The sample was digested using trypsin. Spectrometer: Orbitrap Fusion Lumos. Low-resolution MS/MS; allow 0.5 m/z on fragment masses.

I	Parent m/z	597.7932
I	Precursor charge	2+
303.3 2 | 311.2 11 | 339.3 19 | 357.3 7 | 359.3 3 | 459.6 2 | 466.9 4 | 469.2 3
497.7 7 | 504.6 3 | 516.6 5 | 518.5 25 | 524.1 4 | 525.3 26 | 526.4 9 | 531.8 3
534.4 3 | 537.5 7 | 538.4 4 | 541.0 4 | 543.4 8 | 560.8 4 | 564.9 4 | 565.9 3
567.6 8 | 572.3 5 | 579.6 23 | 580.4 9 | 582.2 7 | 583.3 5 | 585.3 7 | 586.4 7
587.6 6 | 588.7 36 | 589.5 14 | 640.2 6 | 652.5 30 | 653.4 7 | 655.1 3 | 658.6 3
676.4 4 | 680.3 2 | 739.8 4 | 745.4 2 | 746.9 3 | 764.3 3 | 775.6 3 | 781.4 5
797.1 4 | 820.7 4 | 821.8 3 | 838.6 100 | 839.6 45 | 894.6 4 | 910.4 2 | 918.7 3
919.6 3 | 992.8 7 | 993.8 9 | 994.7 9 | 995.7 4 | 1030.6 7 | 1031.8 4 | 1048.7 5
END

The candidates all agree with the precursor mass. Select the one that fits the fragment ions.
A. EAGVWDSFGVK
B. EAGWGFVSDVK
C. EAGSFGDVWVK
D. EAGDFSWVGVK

The answer is A, EAGVWDSFGVK.

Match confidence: 0.99
Interpreted peaks: 303.3 is y3 +GVK, 537.5 is y5 +SF, 652.5 is y6 +D, 838.6 is y7 +W, 994.7 is y9 +GV, 357.3 is b4, 543.4 is b5 +W, 745.4 is b7 +DS, 339.3 is b4-H2O, 1030.6 is b10-H2O, 588.7 is precursor-H2O 2+, 653.4 is y6 M+1, 839.6 is y7 M+1, 995.7 is y9 M+1